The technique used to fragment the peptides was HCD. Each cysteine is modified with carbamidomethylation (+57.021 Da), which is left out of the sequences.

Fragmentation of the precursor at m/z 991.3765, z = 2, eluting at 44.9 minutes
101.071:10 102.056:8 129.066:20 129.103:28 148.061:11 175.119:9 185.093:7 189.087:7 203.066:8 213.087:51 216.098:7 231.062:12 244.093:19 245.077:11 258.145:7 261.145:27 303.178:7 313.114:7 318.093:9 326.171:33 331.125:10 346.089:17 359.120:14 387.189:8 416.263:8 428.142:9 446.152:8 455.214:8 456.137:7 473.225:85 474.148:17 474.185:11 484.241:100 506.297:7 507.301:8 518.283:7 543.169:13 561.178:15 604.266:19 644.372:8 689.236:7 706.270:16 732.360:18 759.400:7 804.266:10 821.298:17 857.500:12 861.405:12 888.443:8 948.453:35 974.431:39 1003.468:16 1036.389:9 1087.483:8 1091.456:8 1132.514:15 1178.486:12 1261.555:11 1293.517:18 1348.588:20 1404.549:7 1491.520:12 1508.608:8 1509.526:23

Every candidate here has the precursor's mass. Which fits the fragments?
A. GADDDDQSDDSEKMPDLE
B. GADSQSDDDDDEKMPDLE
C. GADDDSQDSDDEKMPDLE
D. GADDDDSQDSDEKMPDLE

It's C: GADDDSQDSDDEKMPDLE. The number of matched b and y ions is 15 for A, 11 for B, 18 for C and 14 for D.

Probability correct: 0.99
Fragment annotation: a2 (101.071), E immonium (102.056), b2 (129.066), y1 (148.061), a3 (216.098), b3 (244.093), y2 (261.145), internal-DDS (318.093), internal-PDL (326.171), a4 (331.125), internal-DDD (346.089), b4 (359.120), a5 (446.152), y4-H2O (455.214), b5-H2O (456.137), y4 (473.225), b5 (474.148), b6-H2O (543.169), b6 (561.178), y5 (604.266), b7 (689.236), y6 (732.360), b8 (804.266), y7 (861.405), y9 (1091.456), y10 (1178.486), y11 (1293.517), y12-NH3 (1404.549), b14-H2O (1491.520), y13 (1508.608), b14 (1509.526)